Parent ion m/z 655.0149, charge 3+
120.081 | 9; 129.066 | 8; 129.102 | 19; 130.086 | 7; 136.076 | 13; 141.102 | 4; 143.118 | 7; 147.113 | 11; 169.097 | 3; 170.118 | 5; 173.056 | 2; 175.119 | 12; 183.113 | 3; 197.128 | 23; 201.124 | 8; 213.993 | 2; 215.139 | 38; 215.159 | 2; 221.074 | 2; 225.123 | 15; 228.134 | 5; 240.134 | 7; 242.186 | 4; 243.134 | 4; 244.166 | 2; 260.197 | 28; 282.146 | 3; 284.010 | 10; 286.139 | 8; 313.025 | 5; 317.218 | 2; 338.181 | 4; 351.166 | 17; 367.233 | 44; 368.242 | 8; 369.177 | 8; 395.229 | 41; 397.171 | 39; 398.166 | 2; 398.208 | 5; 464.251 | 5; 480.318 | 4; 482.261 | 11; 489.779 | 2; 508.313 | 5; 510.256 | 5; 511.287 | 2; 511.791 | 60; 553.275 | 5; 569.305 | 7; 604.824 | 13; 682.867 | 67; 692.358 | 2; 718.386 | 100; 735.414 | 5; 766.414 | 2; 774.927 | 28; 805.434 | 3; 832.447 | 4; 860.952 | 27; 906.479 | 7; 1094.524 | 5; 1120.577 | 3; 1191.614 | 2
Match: EIGDIAGVADVTIRQSYR, 99%
Theoretical neutral mass: 1962.0171 Da
Precursor mass error: +3.0 ppm
Share of listed intensity explained: 61%
Species: Homo sapiens
Neutral mass: 1962.023 Da
Order not shown by the fragments: E1-I2, G7-V8, V11-R14, Q15-S16
Annotated peaks: {"129.066": "int AG", "136.076": "Imm-Y", "173.056": "int GD", "175.119": "y1", "183.113": "int VT-H2O", "201.124": "int VT", "215.139": "a2", "225.123": "b2-H2O", "228.134": "int AGV", "243.134": "b2", "282.146": "b3-H2O", "286.139": "int IGD", "338.181": "y2", "397.171": "b4-H2O", "510.256": "b5-H2O", "511.791": "y8++", "553.275": "y4", "569.305": "y9++", "604.824": "y10++", "682.867": "y12++", "718.386": "y13++", "766.414": "y14-NH3++", "774.927": "y14++", "805.434": "y6-NH3", "832.447": "y15++", "860.952": "y16++", "906.479": "y7-NH3", "1120.577": "y9-NH3", "1191.614": "y10-NH3"}

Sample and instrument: Sample: Homo sapiens. The protease here was trypsin. The experiment used HCD for fragmentation.